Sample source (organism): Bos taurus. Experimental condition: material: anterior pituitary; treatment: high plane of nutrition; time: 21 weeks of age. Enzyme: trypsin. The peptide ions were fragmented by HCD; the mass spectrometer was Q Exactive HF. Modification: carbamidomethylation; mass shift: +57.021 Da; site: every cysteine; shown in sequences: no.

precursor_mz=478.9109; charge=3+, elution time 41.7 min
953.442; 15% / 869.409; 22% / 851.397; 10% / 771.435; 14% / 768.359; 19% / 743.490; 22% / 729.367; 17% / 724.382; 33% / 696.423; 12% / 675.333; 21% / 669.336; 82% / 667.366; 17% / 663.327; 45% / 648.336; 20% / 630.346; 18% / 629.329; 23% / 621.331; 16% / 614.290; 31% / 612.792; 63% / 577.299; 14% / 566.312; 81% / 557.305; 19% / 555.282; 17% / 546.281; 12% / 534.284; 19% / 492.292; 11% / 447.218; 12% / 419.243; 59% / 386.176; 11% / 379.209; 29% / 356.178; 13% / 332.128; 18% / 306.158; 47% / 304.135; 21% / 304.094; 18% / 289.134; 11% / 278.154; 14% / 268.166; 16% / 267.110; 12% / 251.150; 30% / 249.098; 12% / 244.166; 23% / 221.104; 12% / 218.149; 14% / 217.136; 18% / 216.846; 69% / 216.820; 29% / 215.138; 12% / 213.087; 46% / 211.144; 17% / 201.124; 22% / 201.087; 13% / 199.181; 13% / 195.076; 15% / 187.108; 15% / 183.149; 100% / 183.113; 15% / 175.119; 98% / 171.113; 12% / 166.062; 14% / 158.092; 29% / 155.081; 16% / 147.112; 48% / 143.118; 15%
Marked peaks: 158.092 y1-NH3, 175.119 y1, 183.149 a2, 211.144 b2, 289.134 y2-NH3, 306.158 y2, 356.178 b6(2+), 386.176 internal-DRN, 419.243 y3, 546.281 y9-H2O(2+), 555.282 y9(2+), 566.312 y4, 612.792 y10(2+), 667.366 y5, 669.336 y11(2+), 724.382 y6, 768.359 b7, 851.397 b8-H2O, 869.409 b8, 953.442 y8
Proposed peptides:
1. PLDRNDGTFLMR | 99%
Modified residues: none | Formula: C61H99N19O19S | Calculated mass: 1433.7085 Da | Bond coverage: 10 of 11 | Species: Bos taurus | Measured neutral mass: 1433.711 Da | Order not fixed by the main ion series: N5-D6